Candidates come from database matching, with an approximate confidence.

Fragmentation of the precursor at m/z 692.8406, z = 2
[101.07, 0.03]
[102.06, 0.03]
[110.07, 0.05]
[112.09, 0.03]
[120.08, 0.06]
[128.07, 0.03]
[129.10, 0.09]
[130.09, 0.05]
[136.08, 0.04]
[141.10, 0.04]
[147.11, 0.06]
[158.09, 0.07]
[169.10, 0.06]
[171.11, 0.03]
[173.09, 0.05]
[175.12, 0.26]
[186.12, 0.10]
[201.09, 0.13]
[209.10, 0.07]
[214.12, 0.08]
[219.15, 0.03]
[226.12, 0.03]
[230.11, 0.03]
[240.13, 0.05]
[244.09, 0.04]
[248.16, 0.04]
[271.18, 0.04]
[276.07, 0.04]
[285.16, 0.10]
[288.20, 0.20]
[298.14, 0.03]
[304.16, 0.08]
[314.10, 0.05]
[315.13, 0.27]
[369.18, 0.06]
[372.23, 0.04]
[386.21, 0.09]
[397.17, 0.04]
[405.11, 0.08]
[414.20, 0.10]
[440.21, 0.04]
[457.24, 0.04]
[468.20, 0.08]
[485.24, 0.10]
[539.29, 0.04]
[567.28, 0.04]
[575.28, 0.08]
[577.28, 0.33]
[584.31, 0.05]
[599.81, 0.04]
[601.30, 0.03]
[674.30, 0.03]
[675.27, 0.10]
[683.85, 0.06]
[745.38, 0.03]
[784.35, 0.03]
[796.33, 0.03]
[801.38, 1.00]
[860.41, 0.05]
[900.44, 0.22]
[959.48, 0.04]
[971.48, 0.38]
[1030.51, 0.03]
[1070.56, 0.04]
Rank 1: AENVAVPEAAEER
P(correct): 0.99
Chemical formula: C57H93N17O23
Precursor error: +2.6 ppm
Explained intensity: 61%
Taxon: Homo sapiens
Precursor neutral mass: 1383.667 Da
Annotated peaks:
  175.12 y1+
  304.16 y2+
  575.28 y5+
  801.38 y7+
  900.44 y8+
  971.48 y9+
  1070.56 y10+
  201.09 b2+
  315.13 b3+
  414.20 b4+
  485.24 b5+
  584.31 b6+
  158.09 y1-NH3+
  784.35 y7-NH3+
  397.17 b4-NH3+
  567.28 b6-NH3+
  173.09 a2+
  457.24 a5+
  171.11 internal VA
  186.12 internal NV-CO
  214.12 internal NV
  244.09 internal EN
  285.16 internal NVA
  298.14 internal PEA
  369.18 internal PEAA
  102.06 immonium E
  112.09 immonium R-NH3

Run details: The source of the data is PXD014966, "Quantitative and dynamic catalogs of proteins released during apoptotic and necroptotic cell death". This one is from Homo sapiens. The study maps proteins released by human myeloid cells undergoing TNF-induced apoptosis or necroptosis using label-free proteomics in time-course experiments. These runs are total proteomes of cells treated with vehicle, a caspase inhibitor, or TNF plus a SMAC mimetic for 1 to 7 hours. Experimental condition: time: 7 h; method: label-free. Cleaved with trypsin. Fragmentation method: HCD.